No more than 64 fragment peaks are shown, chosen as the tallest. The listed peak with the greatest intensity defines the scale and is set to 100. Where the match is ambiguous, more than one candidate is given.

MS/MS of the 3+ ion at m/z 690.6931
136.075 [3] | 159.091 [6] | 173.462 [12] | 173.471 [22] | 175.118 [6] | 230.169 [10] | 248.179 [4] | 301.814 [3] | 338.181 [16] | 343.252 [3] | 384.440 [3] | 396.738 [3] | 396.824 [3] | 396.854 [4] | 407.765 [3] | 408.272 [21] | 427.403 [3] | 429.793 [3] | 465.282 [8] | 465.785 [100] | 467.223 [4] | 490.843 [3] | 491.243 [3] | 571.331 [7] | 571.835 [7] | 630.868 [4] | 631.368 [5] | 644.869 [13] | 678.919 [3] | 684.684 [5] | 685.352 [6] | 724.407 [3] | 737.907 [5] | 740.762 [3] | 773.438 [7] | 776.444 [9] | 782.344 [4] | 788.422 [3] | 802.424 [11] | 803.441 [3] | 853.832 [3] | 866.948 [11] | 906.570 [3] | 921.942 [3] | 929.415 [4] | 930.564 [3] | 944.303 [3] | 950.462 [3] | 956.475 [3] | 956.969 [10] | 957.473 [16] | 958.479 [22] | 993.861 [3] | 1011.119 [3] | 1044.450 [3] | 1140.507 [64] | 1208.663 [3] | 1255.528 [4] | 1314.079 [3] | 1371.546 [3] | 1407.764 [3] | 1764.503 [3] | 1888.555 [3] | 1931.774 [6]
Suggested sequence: (+229.16)-IK(+229.16)DDPNFWEEYR [almost certain]
Modified residues: a TMT 6/10/11-plex tag on the N-terminus and a TMT 6/10/11-plex tag on K2
Chemical formula: C90[13C]8H142N20[15N]2O27
Monoisotopic mass: 2069.0624 Da
Error: -2.4 ppm
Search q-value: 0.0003
Protein match: Tryptophan synthase (CTHT_0000630, G0RYU7)
Protein positions: 336-347
Organism: Chaetomium thermophilum
Neutral mass: 2069.057 Da
Assignments: 175.118 [y1], 338.181 [y2], 467.223 [y3], 782.344 [y5], 929.415 [y6], 1140.507 [y8], 1255.528 [y9], 343.252 [b1], 408.272 [b3^2], 930.564 [b4], 465.785 [b4^2], 571.331 [b6^2], 644.869 [b7^2], 737.907 [b8^2], 802.424 [b9^2], 866.948 [b10^2], 684.684 [prec-H2O^3], 136.075 [immonium Y], 159.091 [immonium W], 230.169 [whole tag], 571.835 [b6^2 iso1]

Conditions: Sample from Thermochaetoides thermophila. Sample conditions: strain: CGMCC 3.17990; material: mycelium; medium: CCM medium; time: 3 days growth; temperature: 30, 50 and 55 °C mixed in one TMT set; fraction: 13. Digest: trypsin. Spectra were acquired by HCD fragmentation; the instrument was Q Exactive Plus.